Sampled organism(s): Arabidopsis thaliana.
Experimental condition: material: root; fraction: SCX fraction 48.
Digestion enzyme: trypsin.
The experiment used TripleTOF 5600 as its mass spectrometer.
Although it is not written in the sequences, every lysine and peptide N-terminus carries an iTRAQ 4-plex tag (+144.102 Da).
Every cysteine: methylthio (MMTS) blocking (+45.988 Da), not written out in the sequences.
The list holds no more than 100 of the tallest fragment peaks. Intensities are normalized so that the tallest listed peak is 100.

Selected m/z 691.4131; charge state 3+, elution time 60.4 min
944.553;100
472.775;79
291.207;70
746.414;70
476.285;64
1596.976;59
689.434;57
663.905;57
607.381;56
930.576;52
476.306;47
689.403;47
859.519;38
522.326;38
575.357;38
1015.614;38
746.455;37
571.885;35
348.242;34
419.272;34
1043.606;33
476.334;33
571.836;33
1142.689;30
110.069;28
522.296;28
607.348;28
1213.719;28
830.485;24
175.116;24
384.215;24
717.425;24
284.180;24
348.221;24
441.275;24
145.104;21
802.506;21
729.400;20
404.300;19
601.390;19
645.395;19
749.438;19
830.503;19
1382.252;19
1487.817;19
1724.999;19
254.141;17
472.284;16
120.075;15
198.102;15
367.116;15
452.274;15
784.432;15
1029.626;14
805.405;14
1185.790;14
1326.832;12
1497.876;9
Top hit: RPATFLNVVALGNVGAGK, near certain, 99%
Modified residues: only the fixed ones; Formula: C88[13C]6H158N26[15N]2O24; Theoretical neutral mass: 2071.2146 Da; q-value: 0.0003; Neutral mass: 2071.217 Da; Stretches of unproven order: R1-F5, V14-G15, G17-K18
Peak identities: 348.242: y2, 419.272: y3, 452.274: b3-NH3, 472.775: b7²⁺, 571.836: b9²⁺, 575.357: y5, 663.905: b11²⁺, 689.403: y6, 717.425: b5, 729.400: y7-NH3, 746.414: y7, 749.438: b13²⁺, 802.506: a6, 830.503: b6, 859.519: y8, 944.553: b7, 1015.614: a8, 1029.626: y10, 1043.606: b8, 1142.689: b9, 1213.719: b10, 1497.876: b13, 1724.999: b16